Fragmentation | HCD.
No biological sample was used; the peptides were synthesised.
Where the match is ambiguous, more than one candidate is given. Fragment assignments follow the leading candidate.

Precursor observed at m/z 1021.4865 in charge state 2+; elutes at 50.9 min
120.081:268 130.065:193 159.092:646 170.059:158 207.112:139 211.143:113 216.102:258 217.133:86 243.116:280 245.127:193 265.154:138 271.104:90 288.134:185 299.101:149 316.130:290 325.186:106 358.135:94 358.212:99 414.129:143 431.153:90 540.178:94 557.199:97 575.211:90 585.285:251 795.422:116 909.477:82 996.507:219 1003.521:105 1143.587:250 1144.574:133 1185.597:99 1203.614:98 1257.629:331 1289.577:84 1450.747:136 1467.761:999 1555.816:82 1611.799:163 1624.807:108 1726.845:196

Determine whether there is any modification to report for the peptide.
The answer is no.

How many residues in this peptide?
It has 18 residues.

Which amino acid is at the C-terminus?
Valine, V.

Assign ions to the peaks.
{"immonium F": 120.081, "immonium W": 159.092, "int. PL": 211.143, "y2": 265.154, "a2": 288.134, "b2": 316.130, "int. PLN": 325.186, "b3": 431.153, "b5-H2O": 557.199, "b5": 575.211, "y8": 909.477, "y9": 996.507, "y10": 1143.587, "y11": 1257.629, "b11": 1289.577, "y13-NH3": 1450.747, "y13": 1467.761, "y15": 1611.799, "y16": 1726.845}

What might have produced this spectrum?
WEDGSPLNFSRISSNSFV, 99%

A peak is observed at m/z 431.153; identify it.
The peak at m/z 431.153 belongs to b3, i.e. the first 3 residues (WED), charge 1+.

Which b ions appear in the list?
b2, b3, b5 and b11.

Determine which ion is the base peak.
m/z 1467.761 is labelled y13, which refers to the last 13 residues (PLNFSRISSNSFV), charge 1+.

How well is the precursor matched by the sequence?
Calculated m/z 1021.4843 implies an error of +2.1 ppm.